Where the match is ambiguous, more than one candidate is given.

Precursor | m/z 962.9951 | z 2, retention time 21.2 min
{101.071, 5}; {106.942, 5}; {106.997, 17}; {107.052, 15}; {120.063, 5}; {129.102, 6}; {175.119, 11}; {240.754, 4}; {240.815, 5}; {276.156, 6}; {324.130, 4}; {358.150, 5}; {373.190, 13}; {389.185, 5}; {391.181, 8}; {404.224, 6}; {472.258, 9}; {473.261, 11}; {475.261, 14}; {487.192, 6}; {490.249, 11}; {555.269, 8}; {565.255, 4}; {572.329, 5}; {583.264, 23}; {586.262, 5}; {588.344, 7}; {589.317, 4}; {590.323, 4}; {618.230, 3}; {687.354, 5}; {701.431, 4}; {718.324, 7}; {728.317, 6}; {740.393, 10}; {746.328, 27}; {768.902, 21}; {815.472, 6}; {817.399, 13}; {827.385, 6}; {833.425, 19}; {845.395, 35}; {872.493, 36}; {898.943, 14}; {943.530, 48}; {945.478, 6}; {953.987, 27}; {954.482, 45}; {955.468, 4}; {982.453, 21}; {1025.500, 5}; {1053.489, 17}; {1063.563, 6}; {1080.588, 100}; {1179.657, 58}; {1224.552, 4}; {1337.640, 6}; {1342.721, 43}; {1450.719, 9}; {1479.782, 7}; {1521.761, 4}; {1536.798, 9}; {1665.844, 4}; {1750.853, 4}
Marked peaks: y1 +R at 175.12 | y3 +TQ at 404.22 | y4 +A at 475.26 | y5 +I at 588.34 | y6 +I at 701.43 | y7 +N at 815.47 | y8 +G at 872.49 | y9 +A at 943.53 | y10 +H at 1080.59 | y11 +V at 1179.66 | y12 +Y at 1342.72 | y13 +H at 1479.78 | y13++ at 740.39 | y14 +G at 1536.80 | y14++ at 768.90 | y15 +E at 1665.84 | y15++ at 833.43 | y16++ +M at 898.94 | b3 +KME at 389.19 | b5 +GH at 583.26 | b6 +Y at 746.33 | b7 +V at 845.40 | b8 +H at 982.45 | b9 +A at 1053.49 | b11 +GN at 1224.55 | b12 +I at 1337.64 | b13 +I at 1450.72 | b14 +A at 1521.76 | b16 +TQ at 1750.85 | y10-NH3 at 1063.56 | b5-H2O at 565.26 | b6-H2O at 728.32 | b7-H2O at 827.39 | a5 at 555.27 | a7 at 817.40 | a9 at 1025.50 | prec-H2O++ at 953.99 | prec-NH3++ at 954.48 | int EGH at 324.13 | int GHY at 358.15 | int EGHY at 487.19 | imm(Q) at 101.07
Sequences that fit:
  KMEGHYVHAGNIIATQR: 0.99
Monoisotopic mass: 1923.9737 Da | Error: +1.0 ppm | Matched intensity: 82% | Bonds covered: 15 of 16 | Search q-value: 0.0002 | Protein: Large ribosomal subunit protein bL27m (MRPL27, Q9P0M9) | Position in protein: 55-71

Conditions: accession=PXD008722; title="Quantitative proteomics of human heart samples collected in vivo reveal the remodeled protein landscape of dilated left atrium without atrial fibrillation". Biological source: Homo sapiens. Cleaved with trypsin. Acquisition details: instrument Q Exactive, fragmentation HCD.